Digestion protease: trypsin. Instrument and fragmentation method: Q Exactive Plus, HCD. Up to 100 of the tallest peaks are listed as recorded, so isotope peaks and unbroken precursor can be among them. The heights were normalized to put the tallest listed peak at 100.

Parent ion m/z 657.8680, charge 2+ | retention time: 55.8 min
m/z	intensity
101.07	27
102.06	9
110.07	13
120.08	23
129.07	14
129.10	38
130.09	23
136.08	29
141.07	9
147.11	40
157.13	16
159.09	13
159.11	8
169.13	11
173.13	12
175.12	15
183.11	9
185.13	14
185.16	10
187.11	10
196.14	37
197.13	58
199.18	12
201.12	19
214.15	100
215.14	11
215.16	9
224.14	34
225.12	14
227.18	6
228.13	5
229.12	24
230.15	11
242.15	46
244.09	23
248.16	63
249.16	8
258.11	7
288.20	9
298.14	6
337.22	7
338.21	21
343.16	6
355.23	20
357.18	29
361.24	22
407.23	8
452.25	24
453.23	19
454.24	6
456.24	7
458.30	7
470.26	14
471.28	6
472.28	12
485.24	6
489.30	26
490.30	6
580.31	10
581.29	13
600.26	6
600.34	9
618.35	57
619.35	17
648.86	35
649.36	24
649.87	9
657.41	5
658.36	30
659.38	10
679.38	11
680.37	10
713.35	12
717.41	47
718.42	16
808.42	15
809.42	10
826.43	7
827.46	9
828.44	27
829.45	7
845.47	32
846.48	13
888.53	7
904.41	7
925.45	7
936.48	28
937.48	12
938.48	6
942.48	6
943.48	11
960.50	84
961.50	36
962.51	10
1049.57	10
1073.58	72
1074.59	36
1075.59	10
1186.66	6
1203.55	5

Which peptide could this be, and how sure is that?
QLIDQVVQTALS, 0.90; or QLIDQVQVTALS, 0.05

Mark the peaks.
m/z 214.15: a2
m/z 960.50: y9
m/z 1073.58: y10
m/z 618.35: y6
m/z 717.41: y7
m/z 242.15: b2
m/z 961.50: y9 13C
m/z 1074.59: y10 13C
m/z 648.86: parent-H2O++
m/z 224.14: b2-H2O
m/z 845.47: y8
m/z 357.18: internal IDQ
m/z 101.07: a1
m/z 828.44: y8-NH3
m/z 649.36: parent-H2O++ 13C
m/z 452.25: b4-H2O
m/z 229.12: internal ID
m/z 244.09: internal DQ
m/z 338.21: b3-NH3
m/z 355.23: b3
m/z 453.23: b4-NH3
m/z 201.12: y2-H2O
m/z 619.35: y6 13C
m/z 157.13: internal AL-CO
m/z 470.26: b4
m/z 225.12: b2-NH3
m/z 185.13: internal AL
m/z 581.29: b5-NH3
m/z 846.48: y8 13C
m/z 199.18: internal LI-CO
m/z 943.48: y9-NH3
m/z 580.31: b5-H2O
m/z 962.51: y9 13C2
m/z 1075.59: y10 13C2
m/z 215.16: a2 13C
m/z 649.87: parent-H2O++ 13C2
m/z 827.46: y8-H2O
m/z 337.22: b3-H2O
m/z 829.45: y8-NH3 13C
m/z 456.24: internal IDQV
m/z 1186.66: y11
m/z 454.24: b4-NH3 13C
m/z 227.18: internal LI
m/z 343.16: internal DQV
m/z 228.13: internal QV

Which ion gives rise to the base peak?
The peak at m/z 214.15 is a2: the first 2 residues (QL), charge 1+, minus CO.

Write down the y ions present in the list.
y6, y7, y8, y9, y10 and y11.

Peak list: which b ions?
b2, b3 and b4.